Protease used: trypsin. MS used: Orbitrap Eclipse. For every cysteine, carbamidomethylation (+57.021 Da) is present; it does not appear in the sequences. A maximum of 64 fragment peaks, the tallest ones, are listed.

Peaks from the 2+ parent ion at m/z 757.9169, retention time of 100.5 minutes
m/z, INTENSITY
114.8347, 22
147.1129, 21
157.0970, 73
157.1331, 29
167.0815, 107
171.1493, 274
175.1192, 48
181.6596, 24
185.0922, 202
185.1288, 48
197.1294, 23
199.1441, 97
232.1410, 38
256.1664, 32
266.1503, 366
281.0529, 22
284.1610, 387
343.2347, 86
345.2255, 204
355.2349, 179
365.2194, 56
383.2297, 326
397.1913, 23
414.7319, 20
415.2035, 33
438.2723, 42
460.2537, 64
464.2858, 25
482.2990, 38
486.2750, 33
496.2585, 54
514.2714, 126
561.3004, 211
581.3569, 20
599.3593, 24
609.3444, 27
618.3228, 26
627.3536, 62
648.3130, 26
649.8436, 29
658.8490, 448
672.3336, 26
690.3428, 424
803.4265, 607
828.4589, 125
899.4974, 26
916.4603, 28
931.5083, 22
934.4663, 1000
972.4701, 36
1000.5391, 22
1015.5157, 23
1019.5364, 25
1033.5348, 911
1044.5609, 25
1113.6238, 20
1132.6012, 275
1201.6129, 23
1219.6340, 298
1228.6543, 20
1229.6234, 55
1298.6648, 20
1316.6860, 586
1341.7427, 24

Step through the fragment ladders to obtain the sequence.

Precursor m/z 757.9169 at 2+ works out to 1513.819 Da neutral mass.

The y series is read from the C-terminus and starts from water plus a proton (19.018):
y1 175.1192: +156.1014 = R
y2 232.1410: +57.0218 = G
y3 345.2255: +113.0845 = L/I
y4 460.2537: +115.0282 = D
y5 561.3004: +101.0467 = T
y6 690.3428: +129.0424 = E
y7 803.4265: +113.0837 = L/I
y8 934.4663: +131.0398 = M
y9 1033.5348: +99.0685 = V
y10 1132.6012: +99.0664 = V
y11 1219.6340: +87.0328 = S
y12 1316.6860: +97.0520 = P
Intact peptide (MH+) less the final y ion: 198.14 = possibly V + V

b series | from N-terminus | start H+ (1.007):
b2 199.1441: +198.1368 = possibly V + V
b4 383.2297: +184.0856 = maybe P + S; order not shown
b5 482.2990: +99.0693 = V

Reading, N- to C-terminus: {198.1368}PSVVMLETDLGR (unresolved stretches are given as masses). Read L as L or I.

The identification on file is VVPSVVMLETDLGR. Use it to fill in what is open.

Gap 198.1368 -> VV (198.137)
Peptide mass: 1513.817 Da (calculated).

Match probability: 99%
Peak annotations: 157.0970 [int. PS-CO]; 167.0815 [int. PS-H2O]; 171.1493 [a2]; 175.1192 [y1]; 185.0922 [int. PS]; 197.1294 [int. VP]; 199.1441 [b2]; 232.1410 [y2]; 266.1503 [int. VPS-H2O]; 284.1610 [int. VPS]; 345.2255 [y3]; 355.2349 [a4]; 365.2194 [b4-H2O]; 383.2297 [b4]; 460.2537 [y4]; 464.2858 [b5-H2O]; 482.2990 [b5]; 514.2714 [int. PSVVM]; 561.3004 [y5]; 627.3536 [int. PSVVML]; 649.8436 [y12-H2O++]; 658.8490 [y12++]; 672.3336 [y6-H2O]; 690.3428 [y6]; 803.4265 [y7]; 916.4603 [y8-H2O]; 934.4663 [y8]; 1015.5157 [y9-H2O]; 1033.5348 [y9]; 1132.6012 [y10]; 1219.6340 [y11]; 1316.6860 [y12]
Probable second peptide in the scan: IAVGPDAAHVLDITAPISENIR/3 at m/z 758.08, with 185.1288 [b2]; 438.2723 [b5]; 618.3228 [y5]; 828.4589 [y7]; 899.4974 [y8]; 1000.5391 [y9]; 1113.6238 [y10]; 1228.6543 [y11]; 1341.7427 [y12]